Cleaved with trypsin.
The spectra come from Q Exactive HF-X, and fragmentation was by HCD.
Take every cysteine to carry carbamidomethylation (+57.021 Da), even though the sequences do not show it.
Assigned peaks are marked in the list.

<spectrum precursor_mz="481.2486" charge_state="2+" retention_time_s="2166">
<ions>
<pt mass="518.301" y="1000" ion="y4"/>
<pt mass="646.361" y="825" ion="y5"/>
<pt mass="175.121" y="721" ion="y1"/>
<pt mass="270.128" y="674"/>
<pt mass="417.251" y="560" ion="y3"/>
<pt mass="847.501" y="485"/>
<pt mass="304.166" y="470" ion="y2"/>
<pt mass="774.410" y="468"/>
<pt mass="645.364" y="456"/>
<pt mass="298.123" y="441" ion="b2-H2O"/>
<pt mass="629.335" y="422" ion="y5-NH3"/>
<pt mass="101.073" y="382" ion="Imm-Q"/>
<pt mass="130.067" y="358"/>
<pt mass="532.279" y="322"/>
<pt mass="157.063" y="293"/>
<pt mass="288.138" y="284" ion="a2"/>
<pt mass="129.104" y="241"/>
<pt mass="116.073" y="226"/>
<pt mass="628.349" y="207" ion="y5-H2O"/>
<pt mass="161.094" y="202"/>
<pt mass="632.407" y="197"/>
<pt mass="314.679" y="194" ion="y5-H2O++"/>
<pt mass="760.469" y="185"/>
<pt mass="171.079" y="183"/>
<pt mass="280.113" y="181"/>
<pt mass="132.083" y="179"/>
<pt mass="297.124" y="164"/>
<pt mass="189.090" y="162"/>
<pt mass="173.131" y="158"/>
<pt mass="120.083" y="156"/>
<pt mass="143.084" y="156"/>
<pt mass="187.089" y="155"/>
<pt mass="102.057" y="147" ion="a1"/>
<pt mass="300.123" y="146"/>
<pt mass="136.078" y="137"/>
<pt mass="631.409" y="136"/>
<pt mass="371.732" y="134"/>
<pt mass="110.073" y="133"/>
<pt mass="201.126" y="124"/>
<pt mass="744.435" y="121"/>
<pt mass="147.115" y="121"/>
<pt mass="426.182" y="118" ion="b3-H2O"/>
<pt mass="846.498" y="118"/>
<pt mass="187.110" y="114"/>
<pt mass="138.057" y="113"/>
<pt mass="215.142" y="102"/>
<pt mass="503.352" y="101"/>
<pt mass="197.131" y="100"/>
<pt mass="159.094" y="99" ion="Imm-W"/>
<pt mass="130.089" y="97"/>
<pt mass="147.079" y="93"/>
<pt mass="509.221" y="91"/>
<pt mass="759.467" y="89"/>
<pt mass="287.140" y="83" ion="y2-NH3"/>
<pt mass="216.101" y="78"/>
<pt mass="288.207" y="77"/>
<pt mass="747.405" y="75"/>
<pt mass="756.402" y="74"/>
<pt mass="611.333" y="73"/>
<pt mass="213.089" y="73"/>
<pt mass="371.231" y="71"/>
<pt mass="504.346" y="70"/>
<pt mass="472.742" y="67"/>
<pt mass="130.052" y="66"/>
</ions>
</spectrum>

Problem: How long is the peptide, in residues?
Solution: The peptide is 7 residues long.

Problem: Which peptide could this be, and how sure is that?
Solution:
  EWQTIER - almost certain